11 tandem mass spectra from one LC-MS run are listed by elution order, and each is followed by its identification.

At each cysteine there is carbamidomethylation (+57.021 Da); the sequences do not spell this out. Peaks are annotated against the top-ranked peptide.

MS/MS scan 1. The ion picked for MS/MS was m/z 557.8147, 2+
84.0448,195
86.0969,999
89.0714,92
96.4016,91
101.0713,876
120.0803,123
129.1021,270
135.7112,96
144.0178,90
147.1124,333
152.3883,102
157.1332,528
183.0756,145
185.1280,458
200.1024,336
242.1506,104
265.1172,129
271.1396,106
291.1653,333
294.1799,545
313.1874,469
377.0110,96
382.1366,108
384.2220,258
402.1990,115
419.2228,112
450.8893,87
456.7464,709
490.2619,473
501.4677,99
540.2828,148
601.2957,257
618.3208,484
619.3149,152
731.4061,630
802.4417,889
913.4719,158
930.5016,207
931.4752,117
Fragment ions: 147.11 y1; 291.17 y3; 419.22 y4; 490.26 y5; 618.32 y6; 731.41 y7; 802.44 y8; 930.50 y9; 185.13 b2; 313.19 b3; 384.22 b4; 129.10 y1-H2O; 402.20 y4-NH3; 601.30 y6-NH3; 913.47 y9-NH3; 456.75 y9-H2O^2; 157.13 a2; 200.10 AQ internal; 242.15 IQ internal; 271.14 AQA internal; 84.04 Q-NH3 immonium; 86.10 L/I immonium; 101.07 Q immonium
Top hit: LAQAIQAQGSK, 99%

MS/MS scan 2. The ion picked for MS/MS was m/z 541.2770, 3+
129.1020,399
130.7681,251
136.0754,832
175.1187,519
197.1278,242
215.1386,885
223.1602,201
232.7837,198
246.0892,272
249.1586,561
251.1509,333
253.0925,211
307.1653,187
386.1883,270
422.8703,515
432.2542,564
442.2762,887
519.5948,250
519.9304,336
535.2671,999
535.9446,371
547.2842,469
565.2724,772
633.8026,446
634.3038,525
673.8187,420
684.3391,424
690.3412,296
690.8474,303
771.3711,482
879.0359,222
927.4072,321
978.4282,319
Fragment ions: 175.12 y1; 432.25 y3; 547.28 y4; 684.34 y5; 771.37 y6; 386.19 y6^2; 565.27 y9^2; 633.80 y10^2; 422.87 y10^3; 690.34 y11^2; 215.14 a2; 535.27 p-H2O^3; 246.09 MN internal; 251.15 LH internal; 253.09 HD internal; 634.30 y10^2 isotope; 690.85 y11^2 isotope
Top hit: EILHMNISHDKER, 99%

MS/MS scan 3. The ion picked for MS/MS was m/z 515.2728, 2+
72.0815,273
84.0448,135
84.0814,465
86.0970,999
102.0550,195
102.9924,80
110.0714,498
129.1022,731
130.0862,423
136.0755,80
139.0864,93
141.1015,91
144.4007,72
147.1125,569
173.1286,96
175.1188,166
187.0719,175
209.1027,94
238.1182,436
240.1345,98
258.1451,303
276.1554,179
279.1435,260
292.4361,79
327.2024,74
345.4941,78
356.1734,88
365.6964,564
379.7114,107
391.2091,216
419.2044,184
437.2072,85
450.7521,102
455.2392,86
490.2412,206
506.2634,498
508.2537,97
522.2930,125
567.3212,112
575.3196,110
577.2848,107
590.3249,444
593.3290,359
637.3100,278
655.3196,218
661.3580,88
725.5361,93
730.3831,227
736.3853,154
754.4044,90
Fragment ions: 147.11 y1; 276.16 y2; 522.29 y4; 593.33 y5; 730.38 y6; 365.70 y6^2; 450.75 y8^2; 187.07 b2; 437.21 b4; 508.25 b5; 655.32 b6; 129.10 y1-H2O; 130.09 y1-NH3; 258.15 y2-H2O; 575.32 y5-H2O; 419.20 b4-H2O; 490.24 b5-H2O; 637.31 b6-H2O; 736.39 b7-H2O; 102.06 a1; 506.26 p-H2O^2; 209.10 HA internal; 356.17 HAF internal; 455.24 HAFV internal; 72.08 V immonium; 84.04 E-H2O immonium; 84.08 K-NH3 immonium; 86.10 L/I immonium; 110.07 H immonium
Top hit: EGIHAFVEK, 99%

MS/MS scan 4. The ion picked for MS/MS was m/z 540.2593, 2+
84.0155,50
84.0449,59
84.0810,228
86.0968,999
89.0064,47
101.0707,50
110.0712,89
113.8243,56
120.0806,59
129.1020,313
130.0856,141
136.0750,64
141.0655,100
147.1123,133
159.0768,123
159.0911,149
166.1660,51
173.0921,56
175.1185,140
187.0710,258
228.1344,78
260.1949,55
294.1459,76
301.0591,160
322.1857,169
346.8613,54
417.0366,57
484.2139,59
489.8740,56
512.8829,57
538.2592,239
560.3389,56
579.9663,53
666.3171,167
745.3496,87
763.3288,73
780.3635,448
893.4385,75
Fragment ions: 175.12 y1; 322.19 y2; 538.26 y4; 666.32 y5; 780.36 y6; 893.44 y7; 187.07 b2; 763.33 y6-NH3; 159.08 a2; 228.13 IN internal; 84.04 E-H2O immonium; 86.10 L/I immonium; 101.07 Q immonium; 120.08 F immonium
Top hit: GEINQSEFR, 99%

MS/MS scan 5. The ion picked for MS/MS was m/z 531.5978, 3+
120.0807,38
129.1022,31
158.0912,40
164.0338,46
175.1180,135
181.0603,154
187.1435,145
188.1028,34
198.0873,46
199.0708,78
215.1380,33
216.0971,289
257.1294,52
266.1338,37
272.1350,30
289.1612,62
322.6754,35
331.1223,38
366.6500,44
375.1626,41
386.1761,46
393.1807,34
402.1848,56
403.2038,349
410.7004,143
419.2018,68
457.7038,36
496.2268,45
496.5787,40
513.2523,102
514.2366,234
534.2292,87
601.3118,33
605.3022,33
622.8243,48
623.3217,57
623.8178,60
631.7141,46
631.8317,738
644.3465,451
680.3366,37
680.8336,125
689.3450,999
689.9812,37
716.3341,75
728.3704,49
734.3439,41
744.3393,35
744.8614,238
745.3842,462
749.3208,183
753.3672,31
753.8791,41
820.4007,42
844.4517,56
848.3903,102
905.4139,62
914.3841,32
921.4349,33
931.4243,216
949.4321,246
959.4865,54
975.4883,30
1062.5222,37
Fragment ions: 175.12 y1; 289.16 y2; 403.20 y3; 266.13 y4^2; 644.35 y5; 322.68 y5^2; 745.38 y6; 844.45 y7; 959.49 y8; 631.83 y10^2; 689.35 y11^2; 753.37 y12^2; 216.10 b2; 331.12 b3; 749.32 b6; 375.16 b6^2; 848.39 b7; 949.43 b8; 1062.52 b9; 158.09 y1-NH3; 272.14 y2-NH3; 386.18 y3-NH3; 513.25 y4-H2O; 514.24 y4-NH3; 728.37 y6-NH3; 622.82 y10-H2O^2; 623.32 y10-NH3^2; 680.34 y11-H2O^2; 680.83 y11-NH3^2; 744.86 y12-NH3^2; 198.09 b2-H2O; 199.07 b2-NH3; 366.65 b6-NH3^2; 931.42 b8-H2O; 188.10 a2; 921.43 a8; 187.14 TI-CO internal; 215.14 TI internal; 419.20 DFR internal; 534.23 DFRD internal; 120.08 F immonium; 623.82 y10-NH3^2 isotope
Top hit: SQDFRDVTIQNNR, 99%

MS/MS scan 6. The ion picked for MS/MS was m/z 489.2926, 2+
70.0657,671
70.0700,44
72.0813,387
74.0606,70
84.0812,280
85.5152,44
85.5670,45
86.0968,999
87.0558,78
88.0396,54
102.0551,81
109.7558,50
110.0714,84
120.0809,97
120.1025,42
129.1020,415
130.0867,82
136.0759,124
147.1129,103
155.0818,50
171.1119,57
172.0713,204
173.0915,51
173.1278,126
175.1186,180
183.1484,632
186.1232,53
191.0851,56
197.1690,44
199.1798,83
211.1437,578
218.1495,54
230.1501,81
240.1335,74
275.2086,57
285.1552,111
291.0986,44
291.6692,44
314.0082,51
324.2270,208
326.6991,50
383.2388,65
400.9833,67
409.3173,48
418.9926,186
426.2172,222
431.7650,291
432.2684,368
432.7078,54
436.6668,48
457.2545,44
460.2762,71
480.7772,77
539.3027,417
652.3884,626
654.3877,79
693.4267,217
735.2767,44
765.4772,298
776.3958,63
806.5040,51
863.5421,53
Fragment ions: 147.11 y1; 275.21 y2; 693.43 y6; 806.50 y7; 863.54 y8; 432.27 y8^2; 172.07 b2; 285.16 b3; 129.10 y1-H2O; 130.09 y1-NH3; 87.06 a1; 480.78 p-NH3^2; 74.06 T immonium; 84.08 K-NH3 immonium; 86.10 L/I immonium; 120.08 F immonium
Top hit: NGLGLFTKK, 99%
Likely co-fragmented peptide: LPIIIHNR/2 at m/z 488.31, with 175.12 y1; 211.14 b2; 324.23 b3; 426.22 y3; 539.30 y4; 652.39 y5

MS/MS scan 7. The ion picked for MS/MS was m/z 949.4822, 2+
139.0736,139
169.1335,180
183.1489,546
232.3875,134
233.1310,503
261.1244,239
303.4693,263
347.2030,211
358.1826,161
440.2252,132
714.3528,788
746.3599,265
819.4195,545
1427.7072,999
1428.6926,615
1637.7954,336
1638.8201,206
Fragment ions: 347.20 y3; 746.36 y6; 1427.71 y12; 714.35 y12^2; 819.42 y14^2; 261.12 b2; 358.18 b3; 233.13 a2
Top hit: M(ox)LPIPNLDNKHFDTAR, 90%

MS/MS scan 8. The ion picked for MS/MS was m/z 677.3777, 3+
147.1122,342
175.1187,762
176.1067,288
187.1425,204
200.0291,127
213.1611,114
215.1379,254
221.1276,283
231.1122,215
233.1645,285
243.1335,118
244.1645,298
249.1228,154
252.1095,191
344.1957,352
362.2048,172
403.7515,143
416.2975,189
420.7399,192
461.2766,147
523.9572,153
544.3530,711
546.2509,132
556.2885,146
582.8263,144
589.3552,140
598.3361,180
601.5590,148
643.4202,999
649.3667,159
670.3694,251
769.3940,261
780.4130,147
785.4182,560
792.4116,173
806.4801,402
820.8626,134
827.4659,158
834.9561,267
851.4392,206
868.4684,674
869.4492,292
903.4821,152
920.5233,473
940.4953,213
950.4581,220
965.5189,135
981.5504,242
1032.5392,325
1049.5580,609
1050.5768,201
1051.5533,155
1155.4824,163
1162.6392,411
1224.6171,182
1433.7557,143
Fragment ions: 175.12 y1; 416.30 y3; 544.35 y4; 643.42 y5; 806.48 y6; 403.75 y6^2; 920.52 y7; 1049.56 y8; 1162.64 y9; 785.42 y13^2; 834.96 y14^2; 249.12 b2; 362.20 b3; 461.28 b4; 598.34 b5; 769.39 b7; 868.47 b8; 981.55 b9; 1224.62 b11; 903.48 y7-NH3; 1032.54 y8-NH3; 231.11 b2-H2O; 344.20 b3-H2O; 851.44 b8-NH3; 221.13 a2; 187.14 TL-CO internal; 215.14 TL internal; 243.13 IE internal; 252.11 HN internal
Top hit: FTLVHNGVIENYVQLKR, 99%

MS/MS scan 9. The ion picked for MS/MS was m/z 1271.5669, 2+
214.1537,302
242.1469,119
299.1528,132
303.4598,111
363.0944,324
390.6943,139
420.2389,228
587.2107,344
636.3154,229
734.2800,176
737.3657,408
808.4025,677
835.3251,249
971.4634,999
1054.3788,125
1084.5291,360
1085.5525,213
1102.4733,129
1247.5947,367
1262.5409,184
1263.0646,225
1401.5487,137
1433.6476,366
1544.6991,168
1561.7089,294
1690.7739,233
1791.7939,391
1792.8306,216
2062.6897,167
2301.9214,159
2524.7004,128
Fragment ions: 420.24 y4; 636.32 y6; 737.37 y7; 808.40 y8; 971.46 y9; 1084.53 y10; 1247.59 y11; 1433.65 y13; 1561.71 y14; 1690.77 y15; 1791.79 y16; 242.15 b2; 1544.70 y14-NH3; 587.21 b5-NH3; 734.28 b6-NH3; 835.33 b7-NH3; 214.15 a2; 1262.54 p-H2O^2; 1263.06 p-NH3^2; 363.09 SCD internal
Top hit: QISCDFTEQDAYIYATSESSVK, 90%

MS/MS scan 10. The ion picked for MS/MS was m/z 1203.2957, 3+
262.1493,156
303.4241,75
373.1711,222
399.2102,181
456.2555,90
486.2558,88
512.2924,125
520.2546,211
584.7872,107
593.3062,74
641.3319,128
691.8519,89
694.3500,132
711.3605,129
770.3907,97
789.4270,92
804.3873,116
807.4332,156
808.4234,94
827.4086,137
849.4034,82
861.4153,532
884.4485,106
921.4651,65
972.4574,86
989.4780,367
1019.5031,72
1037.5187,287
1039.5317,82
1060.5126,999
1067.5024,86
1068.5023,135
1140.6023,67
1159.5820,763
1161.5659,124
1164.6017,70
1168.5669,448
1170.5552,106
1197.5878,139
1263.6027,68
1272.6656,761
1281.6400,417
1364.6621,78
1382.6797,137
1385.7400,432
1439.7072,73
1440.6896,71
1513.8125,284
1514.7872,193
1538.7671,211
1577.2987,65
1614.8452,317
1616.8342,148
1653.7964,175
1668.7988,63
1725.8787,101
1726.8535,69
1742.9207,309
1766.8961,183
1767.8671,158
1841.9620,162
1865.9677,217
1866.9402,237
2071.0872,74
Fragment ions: 262.15 y2; 399.21 y3; 512.29 y4; 641.33 y5; 804.39 y6; 861.42 y7; 989.48 y8; 1060.51 y9; 1159.58 y10; 1272.67 y11; 1385.74 y12; 1513.81 y13; 1614.85 y14; 1742.92 y15; 1841.96 y16; 593.31 b5; 694.35 b6; 807.43 b7; 1037.52 b9; 1168.57 b10; 584.79 b10^2; 1281.64 b11; 1382.68 b12; 691.85 b12^2; 1439.71 b13; 1538.77 b14; 1653.80 b15; 827.41 b15^2; 1766.90 b16; 1865.97 b17; 972.46 y8-NH3; 1725.88 y15-NH3; 789.43 b7-H2O; 1019.50 b9-H2O; 1364.66 b12-H2O; 711.36 b13-H2O^2; 1039.53 b19-NH3^2; 373.17 TGVD internal
Top hit: VQVEHTITEMITGVDIVQTQILVAQGYELHSR, 99%

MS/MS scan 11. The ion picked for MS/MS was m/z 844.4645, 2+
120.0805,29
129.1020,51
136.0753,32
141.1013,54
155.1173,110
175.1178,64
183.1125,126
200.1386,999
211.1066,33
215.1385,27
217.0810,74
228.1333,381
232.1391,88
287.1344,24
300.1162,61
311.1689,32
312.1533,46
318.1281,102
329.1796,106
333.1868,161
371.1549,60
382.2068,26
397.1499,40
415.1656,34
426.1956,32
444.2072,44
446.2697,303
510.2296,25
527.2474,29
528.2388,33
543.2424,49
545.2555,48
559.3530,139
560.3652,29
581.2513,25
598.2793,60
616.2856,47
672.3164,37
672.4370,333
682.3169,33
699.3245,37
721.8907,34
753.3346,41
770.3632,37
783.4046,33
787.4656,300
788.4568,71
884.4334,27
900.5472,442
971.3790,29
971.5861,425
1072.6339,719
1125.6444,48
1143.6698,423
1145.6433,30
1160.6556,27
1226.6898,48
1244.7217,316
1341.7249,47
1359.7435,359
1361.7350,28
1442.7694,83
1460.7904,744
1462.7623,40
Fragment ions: 175.12 y1; 232.14 y2; 333.19 y3; 446.27 y4; 559.35 y5; 672.44 y6; 787.47 y7; 900.55 y8; 971.59 y9; 1072.63 y10; 1143.67 y11; 1244.72 y12; 1359.74 y13; 1460.79 y14; 228.13 b2; 329.18 b3; 444.21 b4; 545.26 b5; 616.29 b6; 1341.72 y13-H2O; 1442.77 y14-H2O; 721.89 y14-H2O^2; 211.11 b2-NH3; 311.17 b3-H2O; 312.15 b3-NH3; 426.20 b4-H2O; 527.25 b5-H2O; 598.28 b6-H2O; 699.32 b7-H2O; 770.36 b8-H2O; 884.43 b9-NH3; 200.14 a2; 215.14 IT internal; 217.08 TD internal; 300.12 TDT-H2O internal; 318.13 TDT internal
Top hit: NITDTATALDLILTGR, 99%

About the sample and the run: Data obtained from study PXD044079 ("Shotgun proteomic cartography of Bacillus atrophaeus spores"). The sample under study is from Bacillus atrophaeus ATCC 9372. Experimental condition: strain: ATCC 9372; material: spores; extract: SDS-PAGE single band, trypsin digest. The sample was digested using trypsin. Run on Q Exactive HF.